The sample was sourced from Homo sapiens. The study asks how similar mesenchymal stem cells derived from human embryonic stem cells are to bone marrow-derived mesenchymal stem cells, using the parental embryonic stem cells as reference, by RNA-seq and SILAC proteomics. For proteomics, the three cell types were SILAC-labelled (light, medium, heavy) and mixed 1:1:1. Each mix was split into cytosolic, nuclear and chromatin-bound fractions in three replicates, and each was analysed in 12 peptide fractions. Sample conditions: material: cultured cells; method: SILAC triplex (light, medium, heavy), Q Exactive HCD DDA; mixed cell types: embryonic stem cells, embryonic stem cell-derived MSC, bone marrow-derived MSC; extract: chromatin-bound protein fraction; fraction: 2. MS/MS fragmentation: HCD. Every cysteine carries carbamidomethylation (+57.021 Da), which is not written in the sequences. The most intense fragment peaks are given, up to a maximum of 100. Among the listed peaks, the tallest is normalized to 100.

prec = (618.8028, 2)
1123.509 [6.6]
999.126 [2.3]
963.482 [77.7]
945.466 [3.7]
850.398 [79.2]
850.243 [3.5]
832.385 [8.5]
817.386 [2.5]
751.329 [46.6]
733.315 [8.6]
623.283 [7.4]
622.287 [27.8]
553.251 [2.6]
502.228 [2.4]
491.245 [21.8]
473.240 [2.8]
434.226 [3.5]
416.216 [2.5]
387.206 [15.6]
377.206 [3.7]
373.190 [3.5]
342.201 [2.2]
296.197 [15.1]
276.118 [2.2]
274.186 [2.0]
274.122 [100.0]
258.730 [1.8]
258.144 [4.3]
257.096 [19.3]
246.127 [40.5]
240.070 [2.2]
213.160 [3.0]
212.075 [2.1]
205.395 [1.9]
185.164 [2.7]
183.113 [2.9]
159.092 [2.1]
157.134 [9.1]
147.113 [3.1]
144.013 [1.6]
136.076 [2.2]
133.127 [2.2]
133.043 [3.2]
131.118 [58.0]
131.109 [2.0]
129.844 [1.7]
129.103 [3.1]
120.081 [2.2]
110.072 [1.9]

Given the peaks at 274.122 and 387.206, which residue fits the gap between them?
Spacing 113.084 -> leucine or isoleucine (L/I), residue mass 113.084.

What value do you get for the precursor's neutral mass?
In daltons, 1235.591, from (m/z − 1.00728) × 2.

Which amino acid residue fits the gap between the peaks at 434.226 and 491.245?
The spacing of 57.019 matches glycine (G), whose residue mass is 57.021.

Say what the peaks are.
y1 +K = 147.113; y3 +TE = 377.206; y4 +G = 434.226; y5 +G = 491.245; y5^2 = 246.127; y6 +M = 622.287; y7 +E = 751.329; y8 +V = 850.398; y9 +I = 963.482; y10 +C = 1123.509; b2 +LC = 274.122; b3 +I = 387.206; y1-H2O = 129.103; y2-H2O = 258.144; y4-H2O = 416.216; y5-H2O = 473.240; y7-H2O = 733.315; y8-H2O = 832.385; y9-H2O = 945.466; y10-H2O^2 = 553.251; internal IV-CO = 185.164; internal IV = 213.160; internal IVE = 342.201; internal CIV = 373.190; imm(C(cam)) = 133.043

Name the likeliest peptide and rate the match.
LCIVEMGGTEK - 99%

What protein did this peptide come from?
Splicing factor 3B subunit 3 (SF3B3, Q15393), residues 640 to 650.

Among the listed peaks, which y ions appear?
y1, y3, y4, y5, y6, y7, y8, y9 and y10.

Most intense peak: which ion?
At m/z 274.122: b2, corresponding to the first 2 residues (LC), charge 1+.